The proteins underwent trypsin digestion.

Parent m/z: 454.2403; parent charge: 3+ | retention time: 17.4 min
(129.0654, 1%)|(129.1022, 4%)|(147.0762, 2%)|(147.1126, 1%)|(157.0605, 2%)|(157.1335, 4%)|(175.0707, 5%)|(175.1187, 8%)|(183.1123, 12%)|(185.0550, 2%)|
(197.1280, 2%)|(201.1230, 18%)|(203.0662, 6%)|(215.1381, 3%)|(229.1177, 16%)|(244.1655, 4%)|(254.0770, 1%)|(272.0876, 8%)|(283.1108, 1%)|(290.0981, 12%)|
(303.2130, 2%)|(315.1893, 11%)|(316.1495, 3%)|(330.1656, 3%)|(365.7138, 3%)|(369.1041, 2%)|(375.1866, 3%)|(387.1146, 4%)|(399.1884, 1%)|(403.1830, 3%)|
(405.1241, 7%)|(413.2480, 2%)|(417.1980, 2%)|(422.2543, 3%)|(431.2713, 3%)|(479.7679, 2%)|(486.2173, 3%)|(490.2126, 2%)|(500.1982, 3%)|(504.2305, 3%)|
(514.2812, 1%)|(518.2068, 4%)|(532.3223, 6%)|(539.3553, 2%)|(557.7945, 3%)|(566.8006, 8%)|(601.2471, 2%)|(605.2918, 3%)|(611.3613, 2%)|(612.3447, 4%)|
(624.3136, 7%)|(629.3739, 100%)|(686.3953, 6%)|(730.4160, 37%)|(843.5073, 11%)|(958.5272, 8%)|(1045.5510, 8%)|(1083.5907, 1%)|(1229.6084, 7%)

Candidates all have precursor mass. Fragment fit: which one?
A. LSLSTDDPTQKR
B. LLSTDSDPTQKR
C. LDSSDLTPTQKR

LDSSDLTPTQKR, option C.

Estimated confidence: 99%
Peak assignments: 175.1187 is y1; 303.2130 is y2; 431.2713 is y3; 532.3223 is y4; 629.3739 is y5; 315.1893 is y5++; 730.4160 is y6; 365.7138 is y6++; 843.5073 is y7; 422.2543 is y7++; 958.5272 is y8; 479.7679 is y8++; 1045.5510 is y9; 566.8006 is y10++; 624.3136 is y11++; 229.1177 is b2; 316.1495 is b3; 403.1830 is b4; 518.2068 is b5; 611.3613 is y5-H2O; 612.3447 is y5-NH3; 413.2480 is y7-H2O++; 514.2812 is y9-H2O++; 557.7945 is y10-H2O++; 1229.6084 is y11-H2O; 500.1982 is b5-H2O; 201.1230 is a2; 375.1866 is a4; 490.2126 is a5; 147.0762 is internal SS-CO; 157.0605 is internal SS-H2O; 175.0707 is internal SS; 185.0550 is internal DS-H2O; 197.1280 is internal LT-H2O; 203.0662 is internal DS; 215.1381 is internal LT; 272.0876 is internal DSS-H2O; 290.0981 is internal DSS; 330.1656 is internal DLT; 405.1241 is internal DSSD; 417.1980 is internal SDLT